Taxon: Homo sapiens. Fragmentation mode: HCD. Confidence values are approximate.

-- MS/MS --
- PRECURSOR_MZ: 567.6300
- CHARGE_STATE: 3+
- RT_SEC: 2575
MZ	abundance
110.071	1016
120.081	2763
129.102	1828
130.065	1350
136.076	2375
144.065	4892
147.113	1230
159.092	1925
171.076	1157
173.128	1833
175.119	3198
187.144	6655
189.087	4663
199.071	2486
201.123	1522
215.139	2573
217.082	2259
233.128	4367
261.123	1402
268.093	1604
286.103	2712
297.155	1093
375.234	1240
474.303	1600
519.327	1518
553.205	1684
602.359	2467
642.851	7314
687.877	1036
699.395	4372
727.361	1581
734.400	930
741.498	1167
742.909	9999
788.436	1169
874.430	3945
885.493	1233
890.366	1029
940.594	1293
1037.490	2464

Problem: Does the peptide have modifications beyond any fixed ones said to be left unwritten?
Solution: None.

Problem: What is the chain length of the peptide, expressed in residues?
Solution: 14 residues in total.

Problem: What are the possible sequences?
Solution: DTSLGRWPWQVSLR
Confidence in the match: probable

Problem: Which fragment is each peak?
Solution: 175.119 is y1; 375.234 is y3; 474.303 is y4; 602.359 is y5; 788.436 is y6; 885.493 is y7; 642.851 is y10²⁺; 699.395 is y11²⁺; 742.909 is y12²⁺; 217.082 is b2; 734.400 is y12-NH3²⁺; 199.071 is b2-H2O; 286.103 is b3-H2O; 189.087 is a2; 173.128 is int(SL-CO); 201.123 is int(SL); 159.092 is Imm-W

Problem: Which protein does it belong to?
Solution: Serine protease hepsin (HPN, P05981), residues 168 to 181.